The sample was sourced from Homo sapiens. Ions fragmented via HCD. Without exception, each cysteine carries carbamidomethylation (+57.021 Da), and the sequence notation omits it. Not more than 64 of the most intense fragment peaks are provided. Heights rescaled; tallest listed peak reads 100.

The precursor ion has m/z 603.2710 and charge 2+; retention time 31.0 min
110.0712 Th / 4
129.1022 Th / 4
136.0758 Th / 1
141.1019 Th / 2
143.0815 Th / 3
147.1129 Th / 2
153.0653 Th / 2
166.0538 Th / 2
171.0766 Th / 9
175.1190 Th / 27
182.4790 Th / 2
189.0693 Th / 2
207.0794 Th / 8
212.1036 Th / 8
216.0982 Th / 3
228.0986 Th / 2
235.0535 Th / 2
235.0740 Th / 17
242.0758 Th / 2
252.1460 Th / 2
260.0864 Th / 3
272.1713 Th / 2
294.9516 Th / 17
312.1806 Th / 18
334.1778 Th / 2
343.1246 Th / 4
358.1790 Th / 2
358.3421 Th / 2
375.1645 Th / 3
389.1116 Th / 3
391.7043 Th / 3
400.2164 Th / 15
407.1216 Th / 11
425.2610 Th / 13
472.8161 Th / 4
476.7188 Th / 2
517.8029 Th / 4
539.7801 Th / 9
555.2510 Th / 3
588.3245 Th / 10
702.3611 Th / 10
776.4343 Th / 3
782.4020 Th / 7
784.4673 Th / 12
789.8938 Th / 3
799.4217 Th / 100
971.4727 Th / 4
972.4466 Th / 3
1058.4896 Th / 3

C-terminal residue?
R, arginine.

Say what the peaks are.
799.4217,y6
175.1190,y1
312.1806,y2
235.0740,b2
400.2164,y6^2
425.2610,y3
407.1216,b4
588.3245,y4
702.3611,y5
171.0766,b2-CH4SO
212.1036,int(PN)
207.0794,a2
782.4020,y6-NH3
343.1246,b4-CH4SO
971.4727,y8
110.0712,Imm-H
375.1645,int(PNY)
391.7043,y6-NH3^2
260.0864,int(SGD)
389.1116,b4-H2O
1058.4896,y9
242.0758,int(SGD-H2O)
228.0986,b3-CH4SO
136.0758,Imm-Y

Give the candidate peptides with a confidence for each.
1) M(ox)SGDPNYLHR, firm, 99%

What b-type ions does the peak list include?
b2 and b4.

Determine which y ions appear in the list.
y1, y2, y3, y4, y5, y6, y8 and y9.

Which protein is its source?
Serine/threonine-protein phosphatase 2A 65 kDa regulatory subunit A alpha isoform (PPP2R1A, P30153), residues 489 to 498.